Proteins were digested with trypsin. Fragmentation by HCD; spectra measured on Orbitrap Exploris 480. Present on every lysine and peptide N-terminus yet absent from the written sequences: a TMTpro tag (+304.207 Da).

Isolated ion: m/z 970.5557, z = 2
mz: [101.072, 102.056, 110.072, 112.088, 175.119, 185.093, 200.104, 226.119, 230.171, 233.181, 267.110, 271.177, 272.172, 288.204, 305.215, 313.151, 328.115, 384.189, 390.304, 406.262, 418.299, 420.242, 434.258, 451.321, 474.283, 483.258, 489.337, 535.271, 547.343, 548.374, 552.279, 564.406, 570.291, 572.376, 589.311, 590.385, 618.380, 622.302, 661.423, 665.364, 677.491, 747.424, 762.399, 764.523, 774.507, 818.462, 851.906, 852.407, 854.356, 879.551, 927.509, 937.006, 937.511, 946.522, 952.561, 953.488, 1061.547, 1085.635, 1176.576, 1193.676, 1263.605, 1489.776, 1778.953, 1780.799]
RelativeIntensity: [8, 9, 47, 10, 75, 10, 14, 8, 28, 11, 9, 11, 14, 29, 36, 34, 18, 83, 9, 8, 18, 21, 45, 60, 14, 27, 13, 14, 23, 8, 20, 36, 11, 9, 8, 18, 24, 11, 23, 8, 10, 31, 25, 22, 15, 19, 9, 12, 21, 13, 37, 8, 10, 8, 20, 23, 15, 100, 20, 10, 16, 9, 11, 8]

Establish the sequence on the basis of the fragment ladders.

With a charge of 2+, the precursor at m/z 970.5557 amounts to 1939.097 Da as a neutral molecule.

From a start of water plus a proton (19.018), the y ions read from the C-terminal end:
y1 451.321: +432.303 = K(+304.21)
y2 564.406: +113.085 = L/I
y3 677.491: +113.085 = L/I
y4 764.523: +87.032 = S
y5 879.551: +115.028 = D
y? 1193.676: +314.125 = a gap, perhaps Q + W
Gap between the last y ion and the whole peptide (MH+): 746.43 = an unread stretch

In the b series, reading runs from the N-terminus and begins at a proton (1.007):
b1 434.258: +433.251 = E with the terminal +304.21
b2 547.343: +113.085 = L/I
b3 618.380: +71.037 = A
b4 747.424: +129.044 = E
b5 818.462: +71.038 = A
b6 946.522: +128.060 = Q
b7 1061.547: +115.025 = D
b8 1176.576: +115.029 = D
b9 1263.605: +87.029 = S
b11 1489.776: +226.171 = possibly L/I + L/I
Delta mass, final b ion to full peptide (MH+ minus water): 432.32 = K(+304.21)

With a calculated mass of 1939.076 Da, ELAEAQDDSILK is the matched peptide. The masses do not tell L from I, so that choice is not read from the ladders.

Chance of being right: 0.90
Annotated peaks: y1 at 451.32 | y2 at 564.41 | y3 at 677.49 | y4 at 764.52 | y5 at 879.55 | y8 at 1193.68 | b1 at 434.26 | b2 at 547.34 | b3 at 618.38 | b4 at 747.42 | b5 at 818.46 | b6 at 946.52 | b7 at 1061.55 | b8 at 1176.58 | b9 at 1263.61 | b11 at 1489.78 | a1 at 406.26 | a3 at 590.39 | imm Q at 101.07 | imm E at 102.06 | tag ion at 305.22